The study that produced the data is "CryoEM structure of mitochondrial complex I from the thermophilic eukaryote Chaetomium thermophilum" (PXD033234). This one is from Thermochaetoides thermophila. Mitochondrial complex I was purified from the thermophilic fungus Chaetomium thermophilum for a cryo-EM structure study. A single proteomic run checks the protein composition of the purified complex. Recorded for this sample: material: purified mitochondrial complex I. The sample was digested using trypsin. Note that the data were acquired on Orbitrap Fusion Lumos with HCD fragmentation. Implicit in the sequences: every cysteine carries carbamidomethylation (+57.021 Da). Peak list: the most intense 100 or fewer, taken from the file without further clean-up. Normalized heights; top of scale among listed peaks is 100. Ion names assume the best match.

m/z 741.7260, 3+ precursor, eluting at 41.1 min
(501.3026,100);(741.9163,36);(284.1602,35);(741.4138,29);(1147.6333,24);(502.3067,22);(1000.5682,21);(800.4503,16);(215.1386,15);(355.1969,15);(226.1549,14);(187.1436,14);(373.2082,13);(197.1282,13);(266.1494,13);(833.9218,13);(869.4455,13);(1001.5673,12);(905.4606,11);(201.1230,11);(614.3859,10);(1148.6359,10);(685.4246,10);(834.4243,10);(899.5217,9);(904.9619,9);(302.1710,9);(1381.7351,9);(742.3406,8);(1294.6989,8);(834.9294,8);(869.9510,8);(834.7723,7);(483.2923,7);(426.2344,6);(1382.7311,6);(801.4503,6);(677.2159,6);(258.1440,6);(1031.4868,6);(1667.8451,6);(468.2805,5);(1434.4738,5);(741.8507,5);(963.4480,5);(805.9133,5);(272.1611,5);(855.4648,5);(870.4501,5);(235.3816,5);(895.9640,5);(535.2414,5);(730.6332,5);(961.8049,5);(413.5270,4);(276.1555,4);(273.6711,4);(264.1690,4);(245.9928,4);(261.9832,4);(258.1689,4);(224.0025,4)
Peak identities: 187.1436 a2; 197.1282 b2-H2O; 201.1230 int(SI); 215.1386 b2; 226.1549 int(PK); 258.1440 y2-H2O; 272.1611 int(SIA); 276.1555 y2; 284.1602 b3-H2O; 302.1710 b3; 355.1969 int(PKE); 373.2082 int(TSIA); 468.2805 b5-H2O; 483.2923 y4-H2O; 501.3026 y4; 502.3067 y4 isotope; 614.3859 y5; 685.4246 y6; 800.4503 y7; 801.4503 y7 isotope; 833.9218 y16²⁺; 834.4243 y16²⁺ isotope; 834.9294 y16²⁺ 2nd isotope; 869.4455 y17²⁺; 869.9510 y17²⁺ isotope; 870.4501 y17²⁺ 2nd isotope; 895.9640 y18-H2O²⁺; 899.5217 y8; 904.9619 y18²⁺; 905.4606 y18²⁺ isotope; 1000.5682 y9; 1001.5673 y9 isotope; 1147.6333 y10; 1148.6359 y10 isotope; 1294.6989 y11; 1381.7351 y12; 1382.7311 y12 isotope
Candidates:
1. ITSIAAGGGNSFFTVDAIPKEK	99%
PTMs: none | Calculated mass: 2222.1583 Da | Explained intensity: 73% | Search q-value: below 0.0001 | Protein match: Mitochondrial protein (CTHT_0016250, G0S276) | Residues: 390-411